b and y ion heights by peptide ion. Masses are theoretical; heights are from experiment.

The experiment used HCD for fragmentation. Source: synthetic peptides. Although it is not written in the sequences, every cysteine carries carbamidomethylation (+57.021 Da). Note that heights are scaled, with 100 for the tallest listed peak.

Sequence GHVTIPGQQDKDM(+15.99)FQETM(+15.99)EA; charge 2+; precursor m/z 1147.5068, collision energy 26
mz: 508.2878 y: 100 assignment: b5
mz: 395.2037 y: 62 assignment: b4
mz: 1786.7258 y: 62 assignment: y15
mz: 294.1561 y: 57 assignment: b3
mz: 1102.9830 y: 38 assignment: b19²⁺
mz: 195.0876 y: 34 assignment: b2
mz: 1038.4617 y: 21 assignment: b18²⁺
mz: 467.1806 y: 19 assignment: y4
mz: 964.9440 y: 17 assignment: b17²⁺
mz: 366.1329 y: 14 assignment: y3
mz: 893.8666 y: 14 assignment: y15²⁺
mz: 914.4202 y: 12 assignment: b16²⁺
mz: 1261.5076 y: 10 assignment: y10
mz: 724.2818 y: 7 assignment: y6
mz: 790.4206 y: 7 assignment: b8
mz: 849.8989 y: 7 assignment: b15²⁺
mz: 871.3502 y: 7 assignment: y7
mz: 918.4792 y: 7 assignment: b9
mz: 596.2232 y: 5 assignment: y5
mz: 1033.5061 y: 5 assignment: b10
mz: 1050.4667 y: 5 assignment: y18²⁺
mz: 1161.6011 y: 5 assignment: b11
mz: 1276.6281 y: 5 assignment: b12
mz: 1376.5344 y: 5 assignment: y11
mz: 1504.5930 y: 5 assignment: y12
mz: 1698.7904 y: 5 assignment: b15

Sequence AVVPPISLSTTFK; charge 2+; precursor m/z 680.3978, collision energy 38
mz: 171.1128 y: 100 assignment: b2
mz: 545.8108 y: 95 assignment: y10²⁺
mz: 783.4247 y: 80 assignment: y7
mz: 993.5615 y: 78 assignment: y9
mz: 1090.6143 y: 61 assignment: y10
mz: 497.2844 y: 44 assignment: y9²⁺
mz: 395.2289 y: 29 assignment: y3
mz: 896.5088 y: 29 assignment: y8
mz: 583.3086 y: 26 assignment: y5
mz: 147.1128 y: 23 assignment: y1
mz: 294.1812 y: 23 assignment: y2
mz: 696.3926 y: 22 assignment: y6
mz: 496.2766 y: 14 assignment: y4
mz: 595.3450 y: 11 assignment: y11²⁺
mz: 270.1812 y: 10 assignment: b3
mz: 367.2340 y: 3 assignment: b4
mz: 1189.6827 y: 3 assignment: y11

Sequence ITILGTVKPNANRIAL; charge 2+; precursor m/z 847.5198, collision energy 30
mz: 868.4999 y: 100 assignment: y8
mz: 1253.7324 y: 46 assignment: y12
mz: 996.5949 y: 39 assignment: y9
mz: 683.9119 y: 26 assignment: y13²⁺
mz: 215.1390 y: 21 assignment: b2
mz: 740.4539 y: 21 assignment: y14²⁺
mz: 790.9778 y: 18 assignment: y15²⁺
mz: 1095.6633 y: 18 assignment: y10
mz: 627.3699 y: 15 assignment: y12²⁺
mz: 1366.8165 y: 15 assignment: y13
mz: 328.2231 y: 14 assignment: b3
mz: 1196.7109 y: 13 assignment: y11
mz: 781.9725 y: 8 assignment: b15²⁺
mz: 498.8011 y: 6 assignment: y9²⁺
mz: 689.9119 y: 6 assignment: b13²⁺
mz: 441.3072 y: 5 assignment: b4
mz: 598.8591 y: 4 assignment: y11²⁺
mz: 599.3763 y: 4 assignment: b6
mz: 746.4539 y: 4 assignment: b14²⁺
mz: 771.4471 y: 4 assignment: y7
mz: 1479.9005 y: 3 assignment: y14
mz: 498.3286 y: 2 assignment: b5
mz: 548.3353 y: 2 assignment: y10²⁺
mz: 586.3671 y: 2 assignment: y5
mz: 657.4042 y: 2 assignment: y6
mz: 698.4447 y: 2 assignment: b7

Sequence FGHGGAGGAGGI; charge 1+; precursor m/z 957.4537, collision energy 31
mz: 753.3638 y: 100 assignment: y10
mz: 527.2361 y: 85 assignment: b6
mz: 712.3162 y: 65 assignment: b9
mz: 342.1561 y: 49 assignment: b3
mz: 456.1990 y: 47 assignment: b5
mz: 641.2791 y: 46 assignment: b8
mz: 616.3049 y: 45 assignment: y9
mz: 769.3376 y: 37 assignment: b10
mz: 584.2576 y: 33 assignment: b7
mz: 826.3591 y: 28 assignment: b11
mz: 399.1775 y: 27 assignment: b4
mz: 810.3853 y: 17 assignment: y11
mz: 559.2834 y: 14 assignment: y8
mz: 431.2249 y: 13 assignment: y6